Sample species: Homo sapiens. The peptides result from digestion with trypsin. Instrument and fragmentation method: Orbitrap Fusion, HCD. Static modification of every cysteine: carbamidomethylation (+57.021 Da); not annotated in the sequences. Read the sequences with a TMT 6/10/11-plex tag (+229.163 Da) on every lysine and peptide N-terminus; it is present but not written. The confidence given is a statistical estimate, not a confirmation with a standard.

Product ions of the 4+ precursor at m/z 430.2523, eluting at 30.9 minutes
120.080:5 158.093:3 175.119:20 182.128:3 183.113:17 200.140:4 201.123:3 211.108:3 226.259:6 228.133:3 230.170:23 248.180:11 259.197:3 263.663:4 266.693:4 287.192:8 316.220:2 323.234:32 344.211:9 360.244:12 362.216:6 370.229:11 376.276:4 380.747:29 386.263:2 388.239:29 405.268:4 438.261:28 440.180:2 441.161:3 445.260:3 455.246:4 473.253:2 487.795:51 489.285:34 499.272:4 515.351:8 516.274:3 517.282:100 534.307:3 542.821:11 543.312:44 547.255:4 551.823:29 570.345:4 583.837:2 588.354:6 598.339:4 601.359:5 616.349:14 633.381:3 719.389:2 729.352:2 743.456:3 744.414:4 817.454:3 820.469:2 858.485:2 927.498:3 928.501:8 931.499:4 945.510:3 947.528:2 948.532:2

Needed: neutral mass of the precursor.
A neutral mass of 1716.980 Da follows from (m/z − 1.00728) × 4.

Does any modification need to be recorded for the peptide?
No, there is none to report.

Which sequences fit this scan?
GTEVQVDDIKR
Estimated confidence: 0.99

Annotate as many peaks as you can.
{"y1-NH3+": 158.093, "y1+": 175.119, "int(VQ-CO)": 200.140, "int(VQ)": 228.133, "tag ion": 230.170, "a1+": 259.197, "y2++": 266.693, "b1+": 287.192, "y3++": 323.234, "a2+": 360.244, "b2-H2O+": 370.229, "y4++": 380.747, "b2+": 388.239, "y5++": 438.261, "y6++": 487.795, "a3+": 489.285, "b3-H2O+": 499.272, "y2-NH3+": 515.351, "b3+": 517.282, "y7-H2O++": 542.821, "y7-NH3++": 543.312, "y7++": 551.823, "a4+": 588.354, "b4-H2O+": 598.339, "y8++": 601.359, "b4+": 616.349, "y4-NH3+": 743.456, "b5+": 744.414, "y5-NH3+": 858.485}

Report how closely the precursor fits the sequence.
m/z (calc) = 430.2517; error = +1.5 ppm.

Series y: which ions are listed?
y1, y2, y3, y4, y5, y6, y7 and y8.

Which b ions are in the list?
b1, b2, b3, b4 and b5.